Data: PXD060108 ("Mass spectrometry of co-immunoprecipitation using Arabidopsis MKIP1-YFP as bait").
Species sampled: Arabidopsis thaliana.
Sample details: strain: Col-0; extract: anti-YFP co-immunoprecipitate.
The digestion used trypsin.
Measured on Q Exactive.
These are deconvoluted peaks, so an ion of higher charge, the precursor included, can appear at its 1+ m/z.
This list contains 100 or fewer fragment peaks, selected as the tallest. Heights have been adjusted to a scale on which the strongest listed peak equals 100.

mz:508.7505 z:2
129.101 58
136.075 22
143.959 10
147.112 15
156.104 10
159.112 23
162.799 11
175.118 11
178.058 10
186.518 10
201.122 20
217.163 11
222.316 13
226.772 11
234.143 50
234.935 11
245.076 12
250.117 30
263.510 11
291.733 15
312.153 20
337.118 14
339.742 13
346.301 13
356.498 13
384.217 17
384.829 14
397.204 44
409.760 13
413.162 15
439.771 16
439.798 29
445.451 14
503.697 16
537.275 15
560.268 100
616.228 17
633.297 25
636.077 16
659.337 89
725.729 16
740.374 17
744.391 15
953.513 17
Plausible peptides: {"EDIVYYSK": 0.99}
Mods: none
Error: +0.2 ppm
Bonds covered: 6 of 7
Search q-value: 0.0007
Precursor neutral mass: 1015.486 Da
Order not fixed by the main ion series: E1-D2
Peak labels: y4 (560.27), y5 (659.34), y1-H2O (129.10), y2 (234.14), y3 (397.20), immonium Y (136.08), y1 (147.11), b2 (245.08)